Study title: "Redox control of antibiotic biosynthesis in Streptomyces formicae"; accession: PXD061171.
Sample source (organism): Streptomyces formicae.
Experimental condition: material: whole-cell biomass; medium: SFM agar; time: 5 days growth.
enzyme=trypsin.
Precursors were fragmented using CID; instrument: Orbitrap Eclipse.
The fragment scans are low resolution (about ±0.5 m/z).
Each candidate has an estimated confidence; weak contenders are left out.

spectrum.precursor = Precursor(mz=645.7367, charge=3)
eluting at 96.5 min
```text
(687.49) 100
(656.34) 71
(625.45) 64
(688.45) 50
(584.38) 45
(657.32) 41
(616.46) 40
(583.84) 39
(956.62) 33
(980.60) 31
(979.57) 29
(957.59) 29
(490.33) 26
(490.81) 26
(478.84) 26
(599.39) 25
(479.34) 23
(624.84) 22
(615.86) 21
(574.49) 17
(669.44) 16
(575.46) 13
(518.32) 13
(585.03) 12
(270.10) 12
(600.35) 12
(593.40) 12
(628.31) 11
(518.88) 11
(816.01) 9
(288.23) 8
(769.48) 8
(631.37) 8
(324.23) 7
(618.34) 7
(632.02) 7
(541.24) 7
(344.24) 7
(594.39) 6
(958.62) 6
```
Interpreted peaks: 288.23 (y2 +LR); 599.39 (y5 +PVD); 656.34 (y6 +G); 769.48 (y7 +L); 979.57 (y9 +PL); 490.33 (y9++); 541.24 (y10++ +T); 624.84 (y12++ +PA); 574.49 (b3 +[TMTpro]-AVV); 687.49 (b4 +I); 344.24 (b4++); 956.62 (b7 +PAT); 583.84 (b9++ +PL); 615.86 (y12-H2O++); 518.32 (b8-H2O++); 631.37 (b10-H2O++); 600.35 (y5 iso1); 688.45 (b4 iso1)
Peptide call: [TMTpro]-AVVIPATPLLGPVDLR 0.99
Modifications: a TMTpro tag on the N-terminus
Monoisotopic mass: 1934.1889 Da
Precursor mass error: -0.3 ppm
Bond coverage: 8 of 15
Precursor neutral mass: 1934.188 Da
Stretches of unproven order: A1-V3, P5-A6, P8-L9, P12-D14, L15-R16